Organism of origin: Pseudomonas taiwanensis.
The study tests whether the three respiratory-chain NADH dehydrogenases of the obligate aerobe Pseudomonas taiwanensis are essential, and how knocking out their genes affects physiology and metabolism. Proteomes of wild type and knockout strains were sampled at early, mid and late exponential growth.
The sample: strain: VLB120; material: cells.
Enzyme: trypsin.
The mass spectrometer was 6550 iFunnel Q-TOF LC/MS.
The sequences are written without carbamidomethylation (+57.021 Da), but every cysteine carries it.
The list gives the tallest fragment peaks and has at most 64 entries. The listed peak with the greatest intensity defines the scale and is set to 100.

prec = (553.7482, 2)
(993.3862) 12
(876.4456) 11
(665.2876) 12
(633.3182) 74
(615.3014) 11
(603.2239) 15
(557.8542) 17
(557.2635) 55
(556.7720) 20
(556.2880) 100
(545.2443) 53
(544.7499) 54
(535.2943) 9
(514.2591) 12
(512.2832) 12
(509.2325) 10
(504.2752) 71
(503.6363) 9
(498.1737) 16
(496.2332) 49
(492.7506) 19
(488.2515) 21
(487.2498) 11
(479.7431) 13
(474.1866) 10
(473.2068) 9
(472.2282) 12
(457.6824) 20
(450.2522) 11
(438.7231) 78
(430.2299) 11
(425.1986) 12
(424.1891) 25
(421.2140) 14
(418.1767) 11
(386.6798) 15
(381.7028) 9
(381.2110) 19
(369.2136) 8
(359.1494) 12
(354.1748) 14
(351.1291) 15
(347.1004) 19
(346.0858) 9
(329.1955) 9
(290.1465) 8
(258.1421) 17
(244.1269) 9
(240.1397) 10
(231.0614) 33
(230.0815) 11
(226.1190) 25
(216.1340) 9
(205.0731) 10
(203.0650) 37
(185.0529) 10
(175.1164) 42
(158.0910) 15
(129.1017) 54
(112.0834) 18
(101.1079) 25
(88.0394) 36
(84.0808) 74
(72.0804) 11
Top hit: DDDKEETVR
How sure: very strong, 99%
Molecular formula: C43H71N13O21
Matched intensity: 53%
Cleavages seen: 6 of 8
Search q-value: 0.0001
Organism: Pseudomonas taiwanensis
Measured neutral mass: 1105.482 Da
Residues the ladder does not order: E6-V8
Peaks accounted for: y1 at 175.1164, y4 at 504.2752, y5 at 633.3182, y6++ at 381.2110, y7 at 876.4456, y7++ at 438.7231, y8++ at 496.2332, b2 at 231.0614, b3 at 346.0858, b4 at 474.1866, b5 at 603.2239, y1-NH3 at 158.0910, y4-NH3 at 487.2498, y4-NH3++ at 244.1269, y5-H2O at 615.3014, b8-H2O++ at 457.6824, a1 at 88.0394, a2 at 203.0650, parent-H2O++ at 544.7499, parent-NH3++ at 545.2443, internal KE at 258.1421, V immonium at 72.0804, K-NH3 immonium at 84.0808, K immonium at 101.1079